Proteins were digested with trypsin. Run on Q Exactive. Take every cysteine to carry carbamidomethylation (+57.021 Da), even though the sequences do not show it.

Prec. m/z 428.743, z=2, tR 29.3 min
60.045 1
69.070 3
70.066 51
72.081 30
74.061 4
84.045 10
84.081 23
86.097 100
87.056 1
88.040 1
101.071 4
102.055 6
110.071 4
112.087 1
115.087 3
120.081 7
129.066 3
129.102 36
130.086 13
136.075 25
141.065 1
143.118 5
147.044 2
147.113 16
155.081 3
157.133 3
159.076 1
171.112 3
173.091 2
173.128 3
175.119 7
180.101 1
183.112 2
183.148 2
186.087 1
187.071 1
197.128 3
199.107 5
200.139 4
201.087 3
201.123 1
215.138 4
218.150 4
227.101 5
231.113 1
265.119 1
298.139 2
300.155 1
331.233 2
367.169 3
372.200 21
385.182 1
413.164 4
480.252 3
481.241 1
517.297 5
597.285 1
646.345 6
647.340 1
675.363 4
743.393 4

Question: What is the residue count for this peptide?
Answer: Number of residues: 8.

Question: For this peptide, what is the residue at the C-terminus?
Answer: Lysine, symbol K.

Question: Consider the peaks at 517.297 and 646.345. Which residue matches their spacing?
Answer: Subtraction gives 129.048, which matches the residue mass of glutamate (E) (129.043).

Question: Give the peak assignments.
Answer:
* 147.11 = y1 +K
* 218.15 = y2 +A
* 331.23 = y3 +L
* 517.30 = y5 +AD
* 646.35 = y6 +E
* 743.39 = y7 +P
* 372.20 = y7++
* 129.10 = y1-H2O
* 130.09 = y1-NH3
* 200.14 = y2-H2O
* 201.12 = y2-NH3
* 183.15 = a2
* 159.08 = AD-CO internal
* 173.09 = EA-CO internal
* 187.07 = AD internal
* 199.11 = PE-CO internal
* 201.09 = EA internal
* 227.10 = PE internal
* 298.14 = PEA internal
* 300.16 = ADL internal
* 413.16 = PEAD internal
* 597.29 = PEADLA internal
* 70.07 = imm. P
* 84.05 = imm. E-H2O
* 84.08 = imm. K-NH3
* 86.10 = imm. L/I
* 88.04 = imm. D
* 102.06 = imm. E

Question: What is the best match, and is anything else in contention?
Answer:
#1 LPEADLAK (99%)